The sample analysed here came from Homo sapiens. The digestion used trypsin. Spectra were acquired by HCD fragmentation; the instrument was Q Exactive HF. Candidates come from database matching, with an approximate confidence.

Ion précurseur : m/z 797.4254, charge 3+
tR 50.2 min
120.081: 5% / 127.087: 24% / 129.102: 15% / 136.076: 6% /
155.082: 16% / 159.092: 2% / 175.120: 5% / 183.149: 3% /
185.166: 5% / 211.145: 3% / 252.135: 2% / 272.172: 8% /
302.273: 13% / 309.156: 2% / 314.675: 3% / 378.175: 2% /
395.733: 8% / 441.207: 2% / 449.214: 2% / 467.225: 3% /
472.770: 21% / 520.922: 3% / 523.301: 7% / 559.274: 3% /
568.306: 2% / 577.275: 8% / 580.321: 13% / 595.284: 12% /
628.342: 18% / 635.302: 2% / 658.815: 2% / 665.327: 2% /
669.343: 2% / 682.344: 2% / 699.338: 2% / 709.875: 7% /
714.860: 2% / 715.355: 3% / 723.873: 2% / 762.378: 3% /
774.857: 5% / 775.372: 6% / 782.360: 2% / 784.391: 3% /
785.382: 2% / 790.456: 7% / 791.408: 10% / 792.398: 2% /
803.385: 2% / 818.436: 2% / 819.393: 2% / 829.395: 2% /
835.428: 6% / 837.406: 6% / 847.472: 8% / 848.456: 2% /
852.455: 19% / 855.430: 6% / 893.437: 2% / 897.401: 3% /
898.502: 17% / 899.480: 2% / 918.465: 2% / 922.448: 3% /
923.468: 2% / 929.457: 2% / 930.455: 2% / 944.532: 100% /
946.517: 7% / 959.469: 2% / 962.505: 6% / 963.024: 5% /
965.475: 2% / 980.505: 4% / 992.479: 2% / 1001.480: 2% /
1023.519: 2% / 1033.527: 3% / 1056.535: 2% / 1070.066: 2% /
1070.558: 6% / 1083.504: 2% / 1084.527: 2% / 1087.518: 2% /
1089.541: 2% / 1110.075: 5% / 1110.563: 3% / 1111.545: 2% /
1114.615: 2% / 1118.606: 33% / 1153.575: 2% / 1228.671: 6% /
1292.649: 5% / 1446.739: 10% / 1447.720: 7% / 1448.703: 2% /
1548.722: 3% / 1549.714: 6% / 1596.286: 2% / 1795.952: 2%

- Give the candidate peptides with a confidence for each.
  GPPGSAGAPGKDGLNGLPGPIGPPGPR
Chance of being right: 99%

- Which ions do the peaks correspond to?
  a2+ at 127.087, b2+ at 155.082, y1+ at 175.120, LP-CO internal at 183.149, LP internal at 211.145, b3+ at 252.135, y2+ at 272.172, b4+ at 309.156, b5-H2O+ at 378.175, y8++ at 395.733, PGSAGA internal at 441.207, b6-H2O+ at 449.214, b6+ at 467.225, y10++ at 472.770, y5+ at 523.301, PGKDGL internal at 568.306, b8-H2O+ at 577.275, y6+ at 580.321, b8+ at 595.284, b16-NH3++ at 658.815, b17-H2O++ at 714.860, b17-NH3++ at 715.355, b17++ at 723.873, y8+ at 790.456, b19-NH3++ at 792.398, y9+ at 847.472, y19++ at 898.502, y10+ at 944.532, b12+ at 992.479, y24++ at 1070.066, y25-NH3++ at 1110.075, y25++ at 1118.606, y13+ at 1228.671, b17+ at 1446.739